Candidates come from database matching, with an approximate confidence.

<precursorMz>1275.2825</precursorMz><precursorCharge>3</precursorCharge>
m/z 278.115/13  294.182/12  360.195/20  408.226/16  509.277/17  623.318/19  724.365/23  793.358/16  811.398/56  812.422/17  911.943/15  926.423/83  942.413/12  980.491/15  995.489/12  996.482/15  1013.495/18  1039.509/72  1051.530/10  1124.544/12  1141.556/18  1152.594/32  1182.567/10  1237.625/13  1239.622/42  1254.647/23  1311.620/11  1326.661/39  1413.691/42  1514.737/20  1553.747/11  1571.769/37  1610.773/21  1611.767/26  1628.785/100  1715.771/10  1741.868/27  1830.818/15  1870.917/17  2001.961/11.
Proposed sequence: YTIYNSTGIQIGAYNYMEIGGTSSSLLDSTNTNFK
Match probability: 99%
PTMs: none
Monoisotopic mass: 3822.7935 Da
Precursor mass error: +8.4 ppm
Intensity explained: 84%
Bond coverage: 21 of 34
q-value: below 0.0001
Protein match: Receptor-interacting serine/threonine-protein kinase 1 (RIPK1, Q13546)
Protein positions: 531-565
Species: Homo sapiens
Stretches of unproven order: Y1-I9, G12-Y16, F34-K35
Peak assignments:
1628.785,y16
926.423,y8
1039.509,y9
811.398,y7
1239.622,y11
1413.691,y13
1326.661,y12
1571.769,y15
1152.594,y10
1741.868,y17
1611.767,y16-NH3
724.365,y6
1254.647,b11
1610.773,y16-H2O
1514.737,y14
360.195,b3-H2O
623.318,y5
1141.556,b10
1013.495,b9
509.277,y4
1870.917,y18
408.226,y3
1237.625,b11-NH3
278.115,int. YN
995.489,b9-H2O
294.182,y2
2001.961,y19
1553.747,y15-H2O

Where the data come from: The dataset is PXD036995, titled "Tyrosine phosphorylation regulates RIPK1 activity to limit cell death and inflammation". The sample under study is from Homo sapiens. Sample conditions: strain: HEK293T; material: cells; genotype: overexpression of Flag-tagged human RIPK1; treatment: anti-Flag pull-down of Flag-RIPK1; extract: anti-Flag immunoprecipitate, in-gel tryptic digest. Enzyme: trypsin. Instrument: Orbitrap Fusion; fragmentation: HCD.